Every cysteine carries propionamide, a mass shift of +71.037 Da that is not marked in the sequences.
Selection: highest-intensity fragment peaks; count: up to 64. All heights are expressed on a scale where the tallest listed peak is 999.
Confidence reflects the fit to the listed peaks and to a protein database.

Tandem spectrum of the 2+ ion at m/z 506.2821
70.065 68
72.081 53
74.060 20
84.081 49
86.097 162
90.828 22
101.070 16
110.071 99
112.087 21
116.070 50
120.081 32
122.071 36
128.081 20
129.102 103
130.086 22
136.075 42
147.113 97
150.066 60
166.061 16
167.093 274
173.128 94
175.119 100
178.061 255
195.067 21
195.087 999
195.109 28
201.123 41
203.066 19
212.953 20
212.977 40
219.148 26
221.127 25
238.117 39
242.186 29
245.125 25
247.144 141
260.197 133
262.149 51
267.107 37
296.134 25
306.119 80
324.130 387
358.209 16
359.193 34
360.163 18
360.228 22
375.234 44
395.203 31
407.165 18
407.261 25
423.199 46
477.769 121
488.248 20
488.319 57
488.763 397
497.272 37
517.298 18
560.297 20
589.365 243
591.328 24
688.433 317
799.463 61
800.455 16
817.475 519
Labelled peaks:
195.09  b2
817.48  y7
324.13  b3
688.43  y6
167.09  a2
589.37  y5
86.10  imm L/I
477.77  y8++
175.12  y1
110.07  imm H
173.13  internal-VT-CO
306.12  b3-H2O
799.46  y7-H2O
488.32  y4
72.08  imm V
262.15  y2
423.20  b4
375.23  y3
201.12  internal-VT
497.27  precursor-H2O++
267.11  internal-HE
395.20  a4
296.13  a3
245.13  y2-NH3
112.09  imm R-NH3
74.06  imm T
358.21  y3-NH3
800.46  y7-NH3
Best match: GHEVTLISR
Probability: 99%
Other candidates: none
Modified residues: none | Elemental formula: C43H74N14O14 | Calculated mass: 1010.5509 Da | Cleavages seen: 8 of 8 | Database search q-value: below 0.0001 | From protein: Epimerase family protein SDR39U1 (SDR39U1, Q17QH8) | Species: Bos taurus | Observed mass: 1010.550 Da

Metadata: The sample comes from Bos taurus. The sample: strain: German Holstein; material: kidney cortex and medulla; medium: total mixed ration, 15% crude protein. Proteolysis was carried out with trypsin. MS used: Q Exactive HF.